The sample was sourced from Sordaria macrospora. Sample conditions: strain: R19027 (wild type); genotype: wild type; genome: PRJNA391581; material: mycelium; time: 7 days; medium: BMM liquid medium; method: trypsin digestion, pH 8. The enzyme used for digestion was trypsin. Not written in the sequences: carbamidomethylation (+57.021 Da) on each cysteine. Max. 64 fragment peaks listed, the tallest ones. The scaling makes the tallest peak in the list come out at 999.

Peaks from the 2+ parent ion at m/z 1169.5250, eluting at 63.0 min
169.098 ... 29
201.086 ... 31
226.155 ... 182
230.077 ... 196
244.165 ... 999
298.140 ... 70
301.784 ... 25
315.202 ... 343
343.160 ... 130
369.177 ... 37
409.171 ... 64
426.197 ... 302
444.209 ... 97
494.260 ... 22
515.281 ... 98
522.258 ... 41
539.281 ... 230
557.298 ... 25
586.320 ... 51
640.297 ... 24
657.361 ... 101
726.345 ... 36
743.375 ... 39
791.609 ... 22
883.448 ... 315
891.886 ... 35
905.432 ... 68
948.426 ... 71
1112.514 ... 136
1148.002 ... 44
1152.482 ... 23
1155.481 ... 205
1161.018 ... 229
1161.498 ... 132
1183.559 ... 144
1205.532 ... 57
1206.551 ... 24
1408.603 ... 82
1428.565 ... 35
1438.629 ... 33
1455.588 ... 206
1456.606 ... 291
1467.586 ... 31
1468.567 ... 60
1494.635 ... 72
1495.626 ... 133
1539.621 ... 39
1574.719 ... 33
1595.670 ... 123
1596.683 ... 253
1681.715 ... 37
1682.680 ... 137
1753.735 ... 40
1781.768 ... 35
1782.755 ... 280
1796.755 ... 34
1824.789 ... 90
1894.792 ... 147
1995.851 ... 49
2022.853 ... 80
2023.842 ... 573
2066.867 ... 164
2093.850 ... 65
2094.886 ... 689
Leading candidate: DNLTLWTSSDNGEPEAAAEAPK and a sodium ion in place of a proton (+21.982 Da), position not fixed by the fragments (90%)
Protein's organism: Sordaria macrospora
Observed mass: 2337.035 Da
Explained peaks: 169.098 = AP internal; 201.086 = EA internal; 226.155 = y2-H2O; 230.077 = b2; 244.165 = y2; 298.140 = PEA internal; 315.202 = y3; 343.160 = b3; 369.177 = PEAA internal; 426.197 = b4-H2O; 444.209 = b4; 515.281 = y5; 539.281 = b5-H2O; 557.298 = b5; 586.320 = y6; 657.361 = y7; 726.345 = b6-NH3; 743.375 = b6; 883.448 = y9; 1155.481 = b10; 1161.018 = prec-NH3 2+; 1183.559 = y12; 1455.588 = b13; 1494.635 = y15; 1595.670 = y16; 1681.715 = b15; 1781.768 = y17; 1894.792 = b18; 1995.851 = y19; 2023.842 = b19; 2094.886 = b20